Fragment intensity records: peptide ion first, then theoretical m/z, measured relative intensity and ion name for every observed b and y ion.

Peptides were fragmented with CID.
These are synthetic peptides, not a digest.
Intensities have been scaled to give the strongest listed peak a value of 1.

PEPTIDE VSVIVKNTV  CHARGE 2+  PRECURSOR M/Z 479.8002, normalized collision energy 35
<peaks>
	187.108 : 0.23 "b2"
	219.134 : 0.06 "y2"
	286.176 : 0.21 "b3"
	333.177 : 0.04 "y3"
	386.750 : 0.32 "y7^2"
	399.260 : 0.58 "b4"
	421.261 : 0.42 "b8^2"
	430.266 : 0.06 "y8^2"
	461.272 : 0.57 "y4"
	498.329 : 0.19 "b5"
	560.340 : 1.00 "y5"
	626.424 : 0.04 "b6"
	673.424 : 0.98 "y6"
	740.466 : 0.09 "b7"
	772.493 : 0.64 "y7"
	841.514 : 0.30 "b8"
	859.525 : 0.13 "y8"
</peaks>

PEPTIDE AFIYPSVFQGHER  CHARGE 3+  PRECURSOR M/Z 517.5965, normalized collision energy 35
<peaks>
	219.113 : 0.12 "b2"
	332.197 : 0.07 "b3"
	495.260 : 0.04 "b4"
	528.765 : 0.25 "y9^2"
	610.296 : 0.53 "y10^2"
	666.838 : 1.00 "y11^2"
</peaks>

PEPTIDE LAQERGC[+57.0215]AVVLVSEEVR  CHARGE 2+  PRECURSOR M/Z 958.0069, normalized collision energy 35
<peaks>
	274.187 : 0.14 "y2"
	313.187 : 0.03 "b3"
	403.230 : 0.16 "y3"
	442.230 : 0.06 "b4"
	493.248 : 0.09 "b9^2"
	515.301 : 0.04 "y9^2"
	532.273 : 0.04 "y4"
	542.782 : 0.10 "b10^2"
	550.819 : 0.03 "y10^2"
	598.331 : 0.17 "b5"
	599.324 : 0.09 "b11^2"
	619.305 : 0.41 "y5"
	648.858 : 0.03 "b12^2"
	655.352 : 0.07 "b6"
	692.374 : 0.03 "b13^2"
	718.373 : 0.24 "y6"
	737.396 : 1.00 "y13^2"
	756.896 : 0.04 "b14^2"
	801.917 : 0.11 "y14^2"
	815.383 : 0.09 "b7"
	831.457 : 0.37 "y7"
	865.946 : 0.13 "y15^2"
	870.951 : 0.06 "b16^2"
	886.420 : 0.14 "b8"
	901.465 : 0.10 "y16^2"
	930.525 : 0.47 "y8"
	985.488 : 0.21 "b9"
	1029.594 : 0.23 "y9"
	1084.557 : 0.34 "b10"
	1100.631 : 0.19 "y10"
	1197.641 : 0.30 "b11"
	1260.662 : 0.13 "y11"
	1296.709 : 0.43 "b12"
	1317.683 : 0.71 "y12"
	1383.741 : 0.09 "b13"
	1512.784 : 0.24 "b14"
	1641.827 : 0.71 "b15"
	1740.895 : 0.21 "b16"
</peaks>

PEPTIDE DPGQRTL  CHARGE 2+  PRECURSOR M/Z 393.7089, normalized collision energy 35
<peaks>
	132.102 : 0.12 "y1"
	213.087 : 0.33 "b2"
	233.150 : 0.09 "y2"
	259.158 : 0.02 "y4^2"
	270.108 : 0.16 "b3"
	277.638 : 0.02 "b5^2"
	287.669 : 0.19 "y5^2"
	328.162 : 0.43 "b6^2"
	336.195 : 1.00 "y6^2"
	389.251 : 0.26 "y3"
	398.167 : 0.01 "b4"
	517.309 : 0.26 "y4"
	554.268 : 0.06 "b5"
	574.331 : 0.79 "y5"
	655.316 : 0.25 "b6"
	671.383 : 0.02 "y6"
</peaks>

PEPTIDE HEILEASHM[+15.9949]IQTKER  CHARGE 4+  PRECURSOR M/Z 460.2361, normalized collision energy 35
<peaks>
	175.119 : 0.12 "y1"
	267.109 : 0.24 "b2"
	304.162 : 0.12 "y2"
	311.663 : 0.06 "b5^2"
	347.182 : 0.18 "b6^2"
	353.519 : 0.41 "y8^3"
	380.193 : 0.24 "b3"
	382.529 : 0.29 "y9^3"
	387.727 : 0.12 "y6^2"
	393.194 : 0.12 "b10^3"
	406.208 : 1.00 "y10^3"
	432.257 : 0.24 "y3"
	449.222 : 0.24 "y11^3"
	486.917 : 0.12 "y12^3"
	493.277 : 0.35 "b4"
	524.612 : 0.41 "y13^3"
	529.774 : 0.71 "y8^2"
	532.745 : 0.65 "b9^2"
	533.304 : 0.29 "y4"
	567.626 : 0.41 "y14^3"
	573.290 : 0.59 "y9^2"
	589.287 : 0.12 "b10^2"
	608.809 : 0.59 "y10^2"
	622.320 : 0.53 "b5"
	661.363 : 0.12 "y5"
	673.330 : 0.47 "y11^2"
	693.357 : 0.18 "b6"
	729.872 : 0.29 "y12^2"
</peaks>

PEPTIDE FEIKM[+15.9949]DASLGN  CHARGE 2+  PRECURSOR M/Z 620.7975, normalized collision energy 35
<peaks>
	277.118 : 0.07 "b2"
	303.166 : 0.01 "y3"
	390.202 : 0.05 "b3"
	390.683 : 0.01 "b6^2"
	469.718 : 0.01 "b8^2"
	482.742 : 0.02 "y9^2"
	518.297 : 0.01 "b4"
	526.260 : 0.02 "b9^2"
	547.263 : 0.03 "y10^2"
	554.771 : 1.00 "b10^2"
	576.262 : 0.01 "y6"
	723.298 : 0.01 "y7"
	780.360 : 0.01 "b6"
	851.397 : 0.12 "b7"
	938.429 : 0.04 "b8"
	964.477 : 0.06 "y9"
	1108.534 : 0.03 "b10"
</peaks>

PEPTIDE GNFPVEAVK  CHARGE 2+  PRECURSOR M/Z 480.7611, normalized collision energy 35
<peaks>
	147.113 : 0.05 "y1"
	172.072 : 0.17 "b2"
	246.181 : 0.02 "y2"
	317.218 : 0.03 "y3"
	319.140 : 0.42 "b3"
	321.695 : 0.04 "y6^2"
	395.229 : 0.30 "y7^2"
	446.261 : 0.03 "y4"
	545.329 : 0.05 "y5"
	642.382 : 1.00 "y6"
	644.304 : 0.02 "b6"
	715.341 : 0.02 "b7"
	789.451 : 0.30 "y7"
	814.409 : 0.15 "b8"
</peaks>

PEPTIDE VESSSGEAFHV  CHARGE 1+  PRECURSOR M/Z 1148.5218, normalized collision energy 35
<peaks>
	402.214 : 0.06 "y3"
	403.182 : 0.01 "b4"
	473.251 : 0.09 "y4"
	602.293 : 0.04 "y5"
	659.315 : 0.07 "y6"
	676.278 : 0.02 "b7"
	746.347 : 0.04 "y7"
	747.316 : 0.09 "b8"
	833.379 : 0.06 "y8"
	894.384 : 0.13 "b9"
	920.411 : 0.36 "y9"
	1031.443 : 1.00 "b10"
	1049.453 : 0.20 "y10"
</peaks>

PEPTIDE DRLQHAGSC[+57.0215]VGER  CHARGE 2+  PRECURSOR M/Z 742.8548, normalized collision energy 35
<peaks>
	272.135 : 0.02 "b2"
	460.251 : 0.01 "y4"
	486.719 : 0.01 "y9^2"
	513.278 : 0.04 "b4"
	591.278 : 0.02 "b11^2"
	607.291 : 0.01 "y11^2"
	620.282 : 0.01 "y5"
	650.337 : 0.03 "b5"
	655.799 : 0.04 "b12^2"
	685.341 : 1.00 "y12^2"
	707.314 : 0.02 "y6"
	721.374 : 0.04 "b6"
	764.336 : 0.06 "y7"
	778.395 : 0.01 "b7"
	835.373 : 0.08 "y8"
	972.432 : 0.06 "y9"
	1100.490 : 0.02 "y10"
	1124.527 : 0.02 "b10"
	1213.574 : 0.05 "y11"
	1310.591 : 0.09 "b12"
</peaks>

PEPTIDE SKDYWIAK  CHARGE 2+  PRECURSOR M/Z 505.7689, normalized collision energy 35
<peaks>
	147.113 : 0.01 "y1"
	216.134 : 0.16 "b2"
	218.150 : 0.06 "y2"
	331.234 : 0.12 "y3"
	462.253 : 0.11 "y7^2"
	494.225 : 0.03 "b4"
	517.313 : 0.06 "y4"
	680.377 : 0.27 "y5"
	793.388 : 0.11 "b6"
	795.404 : 1.00 "y6"
	864.425 : 0.14 "b7"
</peaks>